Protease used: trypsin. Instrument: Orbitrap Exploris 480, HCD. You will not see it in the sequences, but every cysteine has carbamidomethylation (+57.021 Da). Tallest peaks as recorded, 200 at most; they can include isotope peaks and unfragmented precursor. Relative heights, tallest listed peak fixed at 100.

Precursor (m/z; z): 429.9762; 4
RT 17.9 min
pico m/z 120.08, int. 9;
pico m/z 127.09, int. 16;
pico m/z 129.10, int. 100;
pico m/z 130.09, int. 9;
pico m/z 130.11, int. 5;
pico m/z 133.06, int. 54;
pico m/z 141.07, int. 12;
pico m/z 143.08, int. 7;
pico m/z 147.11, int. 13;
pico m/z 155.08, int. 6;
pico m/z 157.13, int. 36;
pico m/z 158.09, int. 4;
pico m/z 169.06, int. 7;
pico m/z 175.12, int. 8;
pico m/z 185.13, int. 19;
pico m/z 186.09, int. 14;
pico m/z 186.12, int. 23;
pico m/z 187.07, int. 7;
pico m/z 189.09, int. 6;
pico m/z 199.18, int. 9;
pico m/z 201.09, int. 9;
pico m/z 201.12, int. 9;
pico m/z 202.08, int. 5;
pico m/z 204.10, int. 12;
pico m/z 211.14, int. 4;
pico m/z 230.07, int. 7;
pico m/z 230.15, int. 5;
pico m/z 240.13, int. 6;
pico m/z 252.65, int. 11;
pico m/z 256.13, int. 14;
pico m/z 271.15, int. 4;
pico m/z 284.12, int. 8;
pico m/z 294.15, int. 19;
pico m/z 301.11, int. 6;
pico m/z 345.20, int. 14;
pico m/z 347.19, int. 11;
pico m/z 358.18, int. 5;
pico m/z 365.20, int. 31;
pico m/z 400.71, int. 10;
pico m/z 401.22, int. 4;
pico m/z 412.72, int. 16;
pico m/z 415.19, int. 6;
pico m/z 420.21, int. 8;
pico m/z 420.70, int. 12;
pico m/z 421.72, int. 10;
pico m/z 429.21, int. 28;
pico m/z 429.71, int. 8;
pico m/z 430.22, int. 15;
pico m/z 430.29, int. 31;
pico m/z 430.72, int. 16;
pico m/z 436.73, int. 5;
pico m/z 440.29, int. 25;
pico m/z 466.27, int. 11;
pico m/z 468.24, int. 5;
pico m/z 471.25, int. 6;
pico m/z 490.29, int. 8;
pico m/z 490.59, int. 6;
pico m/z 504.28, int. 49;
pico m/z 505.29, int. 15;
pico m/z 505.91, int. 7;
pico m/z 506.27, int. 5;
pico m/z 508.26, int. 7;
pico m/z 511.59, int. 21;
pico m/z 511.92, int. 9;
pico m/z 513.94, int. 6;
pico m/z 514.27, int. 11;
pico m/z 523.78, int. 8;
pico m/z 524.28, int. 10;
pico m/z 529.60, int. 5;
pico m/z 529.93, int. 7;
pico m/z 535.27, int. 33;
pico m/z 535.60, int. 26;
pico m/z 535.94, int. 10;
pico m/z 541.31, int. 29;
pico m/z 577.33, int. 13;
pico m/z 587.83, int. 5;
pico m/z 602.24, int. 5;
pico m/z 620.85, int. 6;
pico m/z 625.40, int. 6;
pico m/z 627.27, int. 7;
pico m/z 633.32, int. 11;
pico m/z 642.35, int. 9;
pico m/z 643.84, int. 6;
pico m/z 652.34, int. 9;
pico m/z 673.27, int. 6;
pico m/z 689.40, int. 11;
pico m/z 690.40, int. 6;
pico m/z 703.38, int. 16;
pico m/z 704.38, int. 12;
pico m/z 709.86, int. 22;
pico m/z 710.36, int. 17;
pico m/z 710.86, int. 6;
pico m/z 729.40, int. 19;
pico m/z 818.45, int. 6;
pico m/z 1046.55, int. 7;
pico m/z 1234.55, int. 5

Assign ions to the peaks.
147.11 [y1]; 294.15 [y2]; 504.28 [y4]; 252.65 [y4²⁺]; 689.40 [y6]; 345.20 [y6²⁺]; 818.45 [y7]; 466.27 [y8²⁺]; 1046.55 [y9]; 523.78 [y9²⁺]; 587.83 [y10²⁺]; 652.34 [y11²⁺]; 709.86 [y12²⁺]; 511.59 [y13³⁺]; 535.27 [y14³⁺]; 185.13 [b2]; 129.10 [y1-H2O]; 130.09 [y1-NH3]; 230.15 [y2-CH4SO]; 440.29 [y4-CH4SO]; 625.40 [y6-CH4SO]; 400.71 [y7-H2O²⁺]; 643.84 [y11-NH3²⁺]; 157.13 [a2]; 301.11 [internal AND]; 358.18 [internal PLM[Oxidation]]; 130.11 [y1-H2O+i]; 505.29 [y4+i]; 511.92 [y13³⁺+i]; 524.28 [y9²⁺+i]; 535.60 [y14³⁺+i]; 535.94 [y14³⁺+2i]; 710.36 [y12²⁺+i]; 710.86 [y12²⁺+2i]

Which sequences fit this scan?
{"LANDEKDLEGKPLM[Oxidation]K": "near certain, 99%"}